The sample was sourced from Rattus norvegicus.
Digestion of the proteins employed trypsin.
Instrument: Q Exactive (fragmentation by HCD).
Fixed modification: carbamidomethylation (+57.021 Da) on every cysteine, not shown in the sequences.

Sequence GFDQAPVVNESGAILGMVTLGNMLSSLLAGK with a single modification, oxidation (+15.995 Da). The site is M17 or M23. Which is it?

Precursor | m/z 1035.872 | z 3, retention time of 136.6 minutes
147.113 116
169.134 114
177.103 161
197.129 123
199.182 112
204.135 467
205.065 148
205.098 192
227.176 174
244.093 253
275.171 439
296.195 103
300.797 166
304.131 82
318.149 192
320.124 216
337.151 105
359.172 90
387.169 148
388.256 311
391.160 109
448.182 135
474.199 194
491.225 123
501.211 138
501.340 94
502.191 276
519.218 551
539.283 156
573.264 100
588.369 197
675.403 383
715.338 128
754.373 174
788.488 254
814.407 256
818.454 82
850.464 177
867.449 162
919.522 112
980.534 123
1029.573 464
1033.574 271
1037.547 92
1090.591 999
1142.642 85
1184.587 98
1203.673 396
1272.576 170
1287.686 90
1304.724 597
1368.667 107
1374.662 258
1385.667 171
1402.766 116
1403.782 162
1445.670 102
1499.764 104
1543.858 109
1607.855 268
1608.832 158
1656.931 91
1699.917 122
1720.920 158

Putting the modification on M17 matches y11 at 1090.591, y12 at 1203.673 and y13 at 1304.724; putting it on M23 does not. The peptide is GFDQAPVVNESGAILGM[+15.9949]VTLGNMLSSLLAGK; the site is M17.

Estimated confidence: 99%
Annotated peaks:
147.113 y1
169.134 internal-PV-CO
177.103 a2
197.129 internal-PV
199.182 internal-IL-CO
204.135 y2
205.065 internal-GM[+15.9949]
205.098 b2
227.176 internal-IL
244.093 internal-DQ
275.171 y3
296.195 internal-PVV
304.131 internal-GM[+15.9949]V
318.149 internal-LGM[+15.9949]
320.124 b3
359.172 internal-NML
388.256 y4
391.160 internal-FDQ
448.182 b4
491.225 a5
501.211 b5-H2O
501.340 y5
502.191 b5-NH3
519.218 b5
539.283 internal-PVVNE
588.369 y6
675.403 y7
715.338 b7
788.488 y8
814.407 b8
919.522 y9
1033.574 y10
1090.591 y11
1203.673 y12
1272.576 b13
1287.686 y13-NH3
1304.724 y13
1385.667 b14
1403.782 y14
1543.858 y16-CH4SO
1607.855 y16
1656.931 y17-CH4SO
1720.920 y17